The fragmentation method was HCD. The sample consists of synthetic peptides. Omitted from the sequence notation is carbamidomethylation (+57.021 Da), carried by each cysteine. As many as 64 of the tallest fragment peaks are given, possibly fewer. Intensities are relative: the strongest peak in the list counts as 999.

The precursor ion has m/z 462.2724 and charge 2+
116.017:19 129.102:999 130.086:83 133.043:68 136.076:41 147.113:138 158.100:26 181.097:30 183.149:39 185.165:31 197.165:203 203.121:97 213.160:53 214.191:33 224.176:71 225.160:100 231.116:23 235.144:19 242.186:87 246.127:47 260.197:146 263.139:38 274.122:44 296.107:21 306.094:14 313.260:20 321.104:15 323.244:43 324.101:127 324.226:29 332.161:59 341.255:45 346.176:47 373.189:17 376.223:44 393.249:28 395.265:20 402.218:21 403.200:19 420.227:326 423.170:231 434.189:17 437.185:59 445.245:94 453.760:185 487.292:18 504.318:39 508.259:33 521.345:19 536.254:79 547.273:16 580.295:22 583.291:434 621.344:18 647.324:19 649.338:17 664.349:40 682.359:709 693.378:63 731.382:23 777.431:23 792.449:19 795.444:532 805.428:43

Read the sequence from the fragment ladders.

Precursor m/z 462.2724 at 2+ works out to 922.530 Da neutral mass.

y-ion ladder, read starting at the C-terminus, from H2O plus a proton (19.018):
y1 147.113: +128.095 = K
y2 260.197: +113.084 = L/I
y3 420.227: +160.030 = C(+57.02)
y4 583.291: +163.064 = Y
y5 682.359: +99.068 = V
y6 795.444: +113.085 = L/I
From the final y ion to the full peptide (MH+): 128.09 = K

b series, read from the N-terminus, starting from a proton (1.007):
b2 242.186: +241.179 = a gap that may be K + L/I (this step gives no order)
b3 341.255: +99.069 = V
b4 504.318: +163.063 = Y
b5 664.349: +160.031 = C(+57.02)
b6 777.431: +113.082 = L/I
Difference between MH+ less water and the last b ion: 128.10 = K

The matching peptide is KLVYCLK; 922.531 Da is its calculated mass. Caveat: nothing in these steps tells L from I.

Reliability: 99%
Ions assigned: 147.11 is y(1)+ +K, 260.20 is y(2)+ +L, 420.23 is y(3)+ +C, 583.29 is y(4)+ +Y, 682.36 is y(5)+ +V, 795.44 is y(6)+ +L, 242.19 is b(2)+ +KL, 341.26 is b(3)+ +V, 504.32 is b(4)+ +Y, 664.35 is b(5)+ +C, 777.43 is b(6)+ +L, 129.10 is y(1)-H2O+, 130.09 is y(1)-NH3+, 402.22 is y(3)-H2O+, 403.20 is y(3)-NH3+, 224.18 is b(2)-H2O+, 225.16 is b(2)-NH3+, 323.24 is b(3)-H2O+, 324.23 is b(3)-NH3+, 487.29 is b(4)-NH3+, 647.32 is b(5)-NH3+, 214.19 is a(2)+, 313.26 is a(3)+, 453.76 is parent-NH3++, 185.17 is internal-LV-CO, 213.16 is internal-LV, 235.14 is internal-VY-CO, 246.13 is internal-CL-CO, 263.14 is internal-VY, 274.12 is internal-CL, 296.11 is internal-YC-CO, 324.10 is internal-YC, 376.22 is internal-LVY, 423.17 is internal-VYC, 437.19 is internal-YCL, 536.25 is internal-LVYC, 133.04 is imm(C(cam)), 136.08 is imm(Y)